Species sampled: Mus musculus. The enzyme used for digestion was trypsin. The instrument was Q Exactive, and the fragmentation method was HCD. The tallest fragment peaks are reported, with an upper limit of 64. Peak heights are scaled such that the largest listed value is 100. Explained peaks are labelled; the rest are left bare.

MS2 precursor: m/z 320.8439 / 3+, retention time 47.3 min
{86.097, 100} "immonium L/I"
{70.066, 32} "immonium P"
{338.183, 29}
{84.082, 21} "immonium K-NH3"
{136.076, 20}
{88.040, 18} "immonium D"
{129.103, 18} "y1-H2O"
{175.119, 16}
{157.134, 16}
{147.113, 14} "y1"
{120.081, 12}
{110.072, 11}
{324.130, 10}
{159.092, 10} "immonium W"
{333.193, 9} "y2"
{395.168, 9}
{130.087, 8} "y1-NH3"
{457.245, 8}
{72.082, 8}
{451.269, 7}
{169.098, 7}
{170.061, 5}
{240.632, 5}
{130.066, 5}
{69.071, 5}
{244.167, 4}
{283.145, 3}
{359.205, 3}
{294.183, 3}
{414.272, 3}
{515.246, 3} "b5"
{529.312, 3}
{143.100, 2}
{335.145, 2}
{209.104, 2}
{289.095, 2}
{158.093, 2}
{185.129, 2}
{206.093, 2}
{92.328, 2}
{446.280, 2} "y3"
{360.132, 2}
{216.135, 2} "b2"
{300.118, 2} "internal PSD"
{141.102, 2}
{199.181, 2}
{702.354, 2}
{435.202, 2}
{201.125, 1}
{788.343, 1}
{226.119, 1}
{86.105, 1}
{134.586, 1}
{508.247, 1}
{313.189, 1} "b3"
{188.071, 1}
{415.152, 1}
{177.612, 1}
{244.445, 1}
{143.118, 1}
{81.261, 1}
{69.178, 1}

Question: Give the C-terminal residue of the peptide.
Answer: Lysine (K).

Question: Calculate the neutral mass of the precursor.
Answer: 959.510 Da = 3 × (m/z − 1.00728).

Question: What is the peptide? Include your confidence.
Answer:
* KSPSDLWK (95%)

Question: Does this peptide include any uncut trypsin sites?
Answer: The peptide has 1, after K1.

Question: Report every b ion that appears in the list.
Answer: b2, b3 and b5.

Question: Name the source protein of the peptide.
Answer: DNA topoisomerase 2-alpha (Top2a, Q01320), residues 1158 to 1165; it is shared, with other genes numbering 1.

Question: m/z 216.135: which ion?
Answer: Peak at m/z 216.135, assigned b2: the first 2 residues (KS), charge 1+.